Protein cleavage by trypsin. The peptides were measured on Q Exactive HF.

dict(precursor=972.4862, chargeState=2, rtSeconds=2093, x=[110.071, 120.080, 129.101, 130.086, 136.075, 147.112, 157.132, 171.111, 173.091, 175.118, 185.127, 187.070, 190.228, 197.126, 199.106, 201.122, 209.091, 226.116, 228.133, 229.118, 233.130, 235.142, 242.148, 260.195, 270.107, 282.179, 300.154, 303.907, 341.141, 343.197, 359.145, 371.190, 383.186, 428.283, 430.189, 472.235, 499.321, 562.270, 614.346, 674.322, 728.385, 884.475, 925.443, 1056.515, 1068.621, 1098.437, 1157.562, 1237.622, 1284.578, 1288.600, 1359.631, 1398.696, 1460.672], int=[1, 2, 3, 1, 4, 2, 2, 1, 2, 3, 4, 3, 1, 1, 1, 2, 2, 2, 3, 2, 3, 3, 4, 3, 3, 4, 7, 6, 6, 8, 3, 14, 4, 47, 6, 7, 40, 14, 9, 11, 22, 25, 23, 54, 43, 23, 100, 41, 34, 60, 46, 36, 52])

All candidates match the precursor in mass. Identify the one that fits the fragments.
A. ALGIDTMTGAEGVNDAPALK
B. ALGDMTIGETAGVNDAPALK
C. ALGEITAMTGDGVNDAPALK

C: ALGEITAMTGDGVNDAPALK. For the b and y ions, the match counts are 9 for A, 9 for B and 14 for C.

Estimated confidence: 0.99
Peak assignments:
1157.562 → y12+
1288.600 → y13+
1056.515 → y11+
428.283 → y4+
1359.631 → y14+
499.321 → y5+
884.475 → y9+
728.385 → y7+
371.190 → b4+
614.346 → y6+
343.197 → a4+
300.154 → internal LGE
242.148 → b3+
185.127 → b2+
282.179 → internal PAL
260.195 → y2+
187.070 → internal GE
129.101 → y1-H2O+
157.132 → a2+
147.112 → y1+
173.091 → internal TA
130.086 → y1-NH3+
171.111 → internal LG